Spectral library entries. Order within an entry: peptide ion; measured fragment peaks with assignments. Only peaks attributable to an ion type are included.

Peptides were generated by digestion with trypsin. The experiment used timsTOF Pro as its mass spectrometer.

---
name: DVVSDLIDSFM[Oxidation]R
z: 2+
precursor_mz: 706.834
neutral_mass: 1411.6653
ions:
  - [215.101, 1492, "b2"]
  - [284.121, 1009, "int VSD-H2O"]
  - [302.132, 1069, "int VSD"]
  - [314.164, 537, "b3"]
  - [322.152, 612, "y2"]
  - [392.681, 567, "y6^2+"]
  - [401.195, 1273, "b4"]
  - [469.224, 602, "y3"]
  - [492.249, 1650, "y4-CH4SO"]
  - [498.214, 1293, "b5-H2O"]
  - [516.226, 2446, "b5"]
  - [556.250, 3208, "y4"]
  - [599.781, 771, "y10^2+"]
  - [607.278, 3654, "y5-CH4SO"]
  - [611.294, 920, "b6-H2O"]
  - [629.304, 3501, "b6"]
  - [671.274, 9999, "y5"]
  - [720.358, 1124, "y6-CH4SO"]
  - [784.358, 9047, "y6"]
  - [833.440, 1398, "y7-CH4SO"]
  - [897.445, 2297, "y7"]
  - [1012.483, 1501, "y8"]
  - [1035.499, 3501, "y9-CH4SO"]
  - [1081.490, 1457, "y9-H2O"]
  - [1099.496, 9623, "y9"]
  - [1180.560, 507, "y10-H2O"]
  - [1198.551, 418, "y10"]
Estimated probability: 99%

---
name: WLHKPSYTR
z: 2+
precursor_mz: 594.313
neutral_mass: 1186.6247
ions:
  - [266.159, 1625, "int HK"]
  - [409.233, 590, "a3"]
  - [437.223, 2480, "b3"]
  - [444.734, 1487, "y7^2+"]
  - [476.245, 280, "int KPSY"]
  - [501.273, 639, "y8^2+"]
  - [509.228, 238, "y4-NH3"]
  - [526.253, 632, "y4"]
  - [565.320, 981, "b4"]
  - [585.312, 261, "precursor-H2O^2+"]
  - [585.794, 875, "precursor-NH3^2+"]
  - [585.814, 305, "precursor-H2O^2+ M+1"]
  - [606.281, 838, "y5-NH3"]
  - [623.307, 9999, "y5"]
  - [751.400, 4746, "y6"]
  - [888.458, 3283, "y7"]
  - [984.519, 447, "y8-NH3"]
Estimated probability: 99%

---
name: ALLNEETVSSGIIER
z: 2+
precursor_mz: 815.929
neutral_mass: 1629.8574
ions:
  - [298.216, 410, "b3"]
  - [304.163, 633, "y2"]
  - [384.259, 903, "a4"]
  - [395.225, 575, "b4-NH3"]
  - [412.249, 1545, "b4"]
  - [417.241, 2173, "y3"]
  - [486.218, 540, "int LNEE"]
  - [523.275, 407, "b5-H2O"]
  - [524.258, 440, "b5-NH3"]
  - [530.318, 540, "y4"]
  - [541.294, 1324, "b5"]
  - [587.345, 1827, "y5"]
  - [610.310, 400, "y11^2+"]
  - [653.310, 1113, "b6-NH3"]
  - [658.325, 796, "y12-H2O^2+"]
  - [667.325, 1022, "y12^2+"]
  - [670.337, 1162, "b6"]
  - [674.374, 3191, "y6"]
  - [715.357, 1234, "y13-NH3^2+"]
  - [723.869, 2007, "y13^2+"]
  - [724.367, 2088, "y13^2+ M+1"]
  - [743.392, 398, "y7-H2O"]
  - [753.365, 573, "b7-H2O"]
  - [754.358, 1413, "b7-NH3"]
  - [761.408, 9999, "y7"]
  - [771.382, 424, "b7"]
  - [806.921, 617, "precursor-H2O^2+"]
  - [807.424, 1406, "precursor-NH3^2+"]
  - [852.438, 1545, "b8-H2O"]
  - [860.476, 4367, "y8"]
  - [870.443, 1203, "b8"]
  - [944.507, 421, "y9-NH3"]
  - [957.481, 638, "b9"]
  - [961.522, 5117, "y9"]
  - [1090.561, 2622, "y10"]
  - [1201.598, 582, "y11-H2O"]
  - [1219.611, 2060, "y11"]
  - [1333.652, 1273, "y12"]
Estimated probability: 99%